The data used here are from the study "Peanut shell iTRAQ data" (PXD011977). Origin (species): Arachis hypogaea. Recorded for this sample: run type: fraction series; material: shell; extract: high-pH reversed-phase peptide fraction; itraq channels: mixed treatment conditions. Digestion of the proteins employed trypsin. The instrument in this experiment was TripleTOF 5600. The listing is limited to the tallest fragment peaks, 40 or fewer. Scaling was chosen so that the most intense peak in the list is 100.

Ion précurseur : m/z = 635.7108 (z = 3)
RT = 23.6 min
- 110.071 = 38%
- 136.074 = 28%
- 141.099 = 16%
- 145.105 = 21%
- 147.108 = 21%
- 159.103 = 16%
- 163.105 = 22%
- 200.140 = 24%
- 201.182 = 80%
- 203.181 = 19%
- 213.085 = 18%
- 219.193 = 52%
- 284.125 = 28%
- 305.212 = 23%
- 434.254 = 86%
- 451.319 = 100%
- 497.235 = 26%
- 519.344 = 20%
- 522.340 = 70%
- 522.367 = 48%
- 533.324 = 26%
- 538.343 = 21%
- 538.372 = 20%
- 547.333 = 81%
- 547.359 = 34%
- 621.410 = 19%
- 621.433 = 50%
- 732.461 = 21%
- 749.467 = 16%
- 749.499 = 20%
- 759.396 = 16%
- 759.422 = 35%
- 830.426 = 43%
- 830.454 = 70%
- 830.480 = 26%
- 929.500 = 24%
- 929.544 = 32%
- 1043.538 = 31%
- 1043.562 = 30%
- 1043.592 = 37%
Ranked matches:
1. [iTRAQ8plex]-EIPDAVNIQVAK[iTRAQ8plex] - 99%
PTMs: an iTRAQ 8-plex tag on the N-terminus and an iTRAQ 8-plex tag on K12 | Elemental formula: C71[13C]14H145N21[15N]2O25 | Share of listed intensity explained: 42% | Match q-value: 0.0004 | Measured neutral mass: 1904.111 Da | Residues whose order the peaks leave open: P3-D4, V6-N7, I8-Q9, V10-A11
Labelled peaks: int(PDA) = 284.125 | cleaved tag = 305.212 | b1 = 434.254 | y1 = 451.319 | int(PDAVN) = 497.235 | a2 = 519.344 | y7 2+ = 538.343 | b2 = 547.333 | y3 = 621.433 | y4-NH3 = 732.461 | b4 = 759.422 | b5 = 830.454 | b7 = 1043.562